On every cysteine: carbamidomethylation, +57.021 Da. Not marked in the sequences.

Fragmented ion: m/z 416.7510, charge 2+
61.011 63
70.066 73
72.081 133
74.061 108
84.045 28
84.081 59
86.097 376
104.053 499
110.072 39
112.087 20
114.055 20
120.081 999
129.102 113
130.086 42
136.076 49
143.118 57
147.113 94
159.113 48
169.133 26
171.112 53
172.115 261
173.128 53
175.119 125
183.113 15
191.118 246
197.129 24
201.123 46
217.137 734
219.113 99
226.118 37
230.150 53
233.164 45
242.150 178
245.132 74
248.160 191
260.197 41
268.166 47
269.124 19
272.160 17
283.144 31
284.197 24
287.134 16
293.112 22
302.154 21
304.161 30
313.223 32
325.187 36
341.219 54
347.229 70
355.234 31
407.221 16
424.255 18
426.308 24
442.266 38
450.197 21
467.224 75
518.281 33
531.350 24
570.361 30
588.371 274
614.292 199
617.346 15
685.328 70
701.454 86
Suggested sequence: MLGLAVTK
Confidence: high
Other contenders: none
Modifications: none
Protein: Prohibitin (phb2b, A0A8C4EUT0)
Position in protein: 246-253
Organism: Dicentrarchus labrax
Measured neutral mass: 831.487 Da
Peak labels: 147.113 is y1 +K, 248.160 is y2 +T, 347.229 is y3 +V, 531.350 is y5 +LA, 588.371 is y6 +G, 701.454 is y7 +L, 245.132 is b2 +ML, 302.154 is b3 +G, 129.102 is y1-H2O, 130.086 is y1-NH3, 230.150 is y2-H2O, 201.123 is y4-NH3++, 570.361 is y6-H2O, 217.137 is a2, 143.118 is LG-CO internal, 171.112 is LG internal, 242.150 is GLA internal, 272.160 is AVT internal, 284.197 is LGL internal, 341.219 is GLAV internal, 355.234 is LGLA internal, 72.081 is imm. V, 74.061 is imm. T, 84.081 is imm. K-NH3, 86.097 is imm. L/I, 104.053 is imm. M

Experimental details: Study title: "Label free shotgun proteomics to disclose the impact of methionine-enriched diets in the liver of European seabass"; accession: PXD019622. Source organism: Dicentrarchus labrax. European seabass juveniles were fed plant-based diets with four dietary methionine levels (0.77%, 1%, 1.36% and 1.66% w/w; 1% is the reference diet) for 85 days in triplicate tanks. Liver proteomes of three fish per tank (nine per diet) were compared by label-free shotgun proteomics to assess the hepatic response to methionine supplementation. Recorded for this sample: material: liver; time: 85 days of feeding. Protease for the digest: trypsin. Acquisition was done on Q Exactive.